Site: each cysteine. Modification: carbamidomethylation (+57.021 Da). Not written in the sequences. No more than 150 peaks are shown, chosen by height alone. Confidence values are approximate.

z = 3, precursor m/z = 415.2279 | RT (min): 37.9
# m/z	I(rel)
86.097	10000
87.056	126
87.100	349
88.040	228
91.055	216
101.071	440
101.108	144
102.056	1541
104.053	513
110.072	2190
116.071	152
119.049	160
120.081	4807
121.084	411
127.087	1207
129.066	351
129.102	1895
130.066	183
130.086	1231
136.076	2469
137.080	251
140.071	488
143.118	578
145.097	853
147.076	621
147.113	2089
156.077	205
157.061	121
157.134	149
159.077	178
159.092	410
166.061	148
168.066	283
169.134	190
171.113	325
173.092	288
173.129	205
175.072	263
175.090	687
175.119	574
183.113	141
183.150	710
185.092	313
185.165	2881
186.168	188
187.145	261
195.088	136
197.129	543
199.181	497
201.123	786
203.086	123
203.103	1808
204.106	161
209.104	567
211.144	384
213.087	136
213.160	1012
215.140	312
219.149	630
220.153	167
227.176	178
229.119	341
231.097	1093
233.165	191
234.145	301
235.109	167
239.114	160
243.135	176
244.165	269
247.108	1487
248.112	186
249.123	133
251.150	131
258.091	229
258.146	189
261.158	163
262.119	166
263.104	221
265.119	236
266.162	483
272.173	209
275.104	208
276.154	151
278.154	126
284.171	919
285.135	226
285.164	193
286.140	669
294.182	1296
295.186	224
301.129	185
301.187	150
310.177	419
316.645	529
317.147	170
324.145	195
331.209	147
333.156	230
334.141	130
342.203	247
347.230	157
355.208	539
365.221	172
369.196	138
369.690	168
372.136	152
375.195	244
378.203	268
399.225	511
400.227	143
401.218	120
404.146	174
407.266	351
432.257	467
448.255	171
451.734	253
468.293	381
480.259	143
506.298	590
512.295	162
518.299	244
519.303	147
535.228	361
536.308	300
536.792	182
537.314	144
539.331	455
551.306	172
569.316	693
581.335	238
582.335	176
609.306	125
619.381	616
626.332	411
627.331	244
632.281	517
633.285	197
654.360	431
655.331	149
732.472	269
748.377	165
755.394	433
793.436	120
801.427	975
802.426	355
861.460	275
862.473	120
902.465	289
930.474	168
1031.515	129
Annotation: 86.097 -> imm(L/I) | 87.100 -> imm(L/I) 13C | 88.040 -> imm(D) | 101.108 -> imm(K) | 102.056 -> imm(E) | 110.072 -> imm(H) | 120.081 -> imm(F) | 121.084 -> imm(F) 13C | 129.102 -> y1-H2O | 130.086 -> y1-NH3 | 147.113 -> y1 | 185.165 -> a2 | 186.168 -> a2 13C | 187.145 -> IT-CO internal | 197.129 -> IT-H2O internal | 203.103 -> TE-CO internal | 204.106 -> TE-CO internal 13C | 209.104 -> AH internal | 213.087 -> TE-H2O internal | 213.160 -> b2 | 215.140 -> IT internal | 231.097 -> TE internal | 235.109 -> FD-CO internal | 263.104 -> FD internal | 266.162 -> y2-H2O | 284.171 -> y2 | 334.141 -> FDA internal | 355.208 -> y3 | 401.218 -> y7(2+) | 468.293 -> y4 | 539.331 -> y5 | 654.360 -> y6 | 801.427 -> y7 | 802.426 -> y7 13C | 930.474 -> y8 | 1031.515 -> y9
Best hit: VITEFDALAHK
How sure: very strong
Other candidates: none found
Mass error: +0.8 ppm
Matched intensity: 51%
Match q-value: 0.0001

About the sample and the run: Enzyme: trypsin. Fragment ions were generated by HCD.